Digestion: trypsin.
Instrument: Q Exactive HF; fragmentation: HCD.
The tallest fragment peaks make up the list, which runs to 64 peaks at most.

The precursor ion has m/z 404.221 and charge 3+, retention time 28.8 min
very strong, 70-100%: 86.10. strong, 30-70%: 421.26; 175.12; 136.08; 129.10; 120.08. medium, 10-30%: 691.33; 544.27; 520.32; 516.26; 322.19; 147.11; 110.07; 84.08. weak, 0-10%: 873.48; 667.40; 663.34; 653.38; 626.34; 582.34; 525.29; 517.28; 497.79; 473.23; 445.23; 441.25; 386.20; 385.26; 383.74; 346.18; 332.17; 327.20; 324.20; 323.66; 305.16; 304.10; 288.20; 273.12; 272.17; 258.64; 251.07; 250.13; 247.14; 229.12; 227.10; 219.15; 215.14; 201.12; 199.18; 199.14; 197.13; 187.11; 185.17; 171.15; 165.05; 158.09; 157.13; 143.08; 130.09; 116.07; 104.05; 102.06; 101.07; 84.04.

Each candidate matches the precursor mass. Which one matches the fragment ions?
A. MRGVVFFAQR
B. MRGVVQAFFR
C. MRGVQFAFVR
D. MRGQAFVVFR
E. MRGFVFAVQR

Selected: D, MRGQAFVVFR.

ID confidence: near certain, 99%
Fragment ions: 175.12 [y1+]; 322.19 [y2+]; 421.26 [y3+]; 520.32 [y4+]; 667.40 [y5+]; 473.23 [b4+]; 544.27 [b5+]; 691.33 [b6+]; 445.23 [b8++]; 158.09 [y1-NH3+]; 305.16 [y2-NH3+]; 663.34 [a6+]; 84.04 [immonium Q-NH3]; 101.07 [immonium Q]; 104.05 [immonium M]; 120.08 [immonium F]